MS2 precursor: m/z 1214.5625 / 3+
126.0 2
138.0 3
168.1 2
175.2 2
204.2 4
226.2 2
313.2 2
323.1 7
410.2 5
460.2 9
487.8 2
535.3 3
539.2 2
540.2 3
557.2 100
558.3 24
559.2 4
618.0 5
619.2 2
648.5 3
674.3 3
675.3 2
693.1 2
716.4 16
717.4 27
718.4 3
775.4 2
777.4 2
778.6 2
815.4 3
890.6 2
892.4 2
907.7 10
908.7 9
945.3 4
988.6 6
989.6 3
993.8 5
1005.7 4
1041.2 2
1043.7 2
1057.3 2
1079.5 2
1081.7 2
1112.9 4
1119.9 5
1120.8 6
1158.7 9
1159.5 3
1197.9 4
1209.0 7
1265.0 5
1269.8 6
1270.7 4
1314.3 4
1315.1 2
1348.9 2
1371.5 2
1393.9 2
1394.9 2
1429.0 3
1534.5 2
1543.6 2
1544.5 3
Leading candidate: RQLHIEGASLELSDDDTESKTSDVNDTQPPQSE
Conf.: near certain
PTMs: none; Elemental formula: C148H237N43O64; Bond coverage: 9 of 32; Protein's organism: Mus musculus; Precursor neutral mass: 3640.666 Da
Peak annotations: 557.2 -> y5, 558.3 -> y5 iso1, 460.2 -> y4, 618.0 -> b11^2, 1314.3 -> b24^2, 1005.7 -> b18^2, 648.5 -> b5, 535.3 -> b4, 674.3 -> b12^2, 540.2 -> y5-NH3, 539.2 -> y5-H2O, 777.4 -> b6

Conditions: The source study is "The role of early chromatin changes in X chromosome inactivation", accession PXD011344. Sample source (organism): Mus musculus. Protease for the digest: trypsin. Instrument: Orbitrap Fusion; fragmentation: HCD. Fragment m/z values are accurate only to about 0.5.